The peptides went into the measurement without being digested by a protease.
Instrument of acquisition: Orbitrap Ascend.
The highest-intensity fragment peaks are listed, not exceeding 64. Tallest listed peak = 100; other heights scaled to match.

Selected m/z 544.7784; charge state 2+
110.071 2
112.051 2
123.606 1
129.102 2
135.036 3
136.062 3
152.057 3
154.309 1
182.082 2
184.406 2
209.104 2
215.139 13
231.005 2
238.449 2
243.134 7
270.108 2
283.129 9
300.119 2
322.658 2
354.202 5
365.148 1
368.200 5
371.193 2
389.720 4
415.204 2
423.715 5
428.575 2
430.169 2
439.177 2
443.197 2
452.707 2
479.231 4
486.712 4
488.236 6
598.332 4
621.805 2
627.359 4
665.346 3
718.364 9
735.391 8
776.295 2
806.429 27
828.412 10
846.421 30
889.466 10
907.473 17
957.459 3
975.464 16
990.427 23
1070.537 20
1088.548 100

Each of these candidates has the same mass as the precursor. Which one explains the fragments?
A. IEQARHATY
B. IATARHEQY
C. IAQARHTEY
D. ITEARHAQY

Candidate A: IEQARHATY.

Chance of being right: 99%
Interpreted peaks: 110.071 is immonium H; 182.082 is y1; 209.104 is int HA; 215.139 is a2; 243.134 is b2; 283.129 is y2; 368.200 is b6^2; 371.193 is b3; 415.204 is y7-NH3^2; 423.715 is y7^2; 479.231 is y8-H2O^2; 488.236 is y8^2; 598.332 is b5; 718.364 is y6; 735.391 is b6; 806.429 is b7; 828.412 is y7-H2O; 846.421 is y7; 889.466 is b8-H2O; 907.473 is b8; 957.459 is y8-H2O; 975.464 is y8; 1088.548 is precursor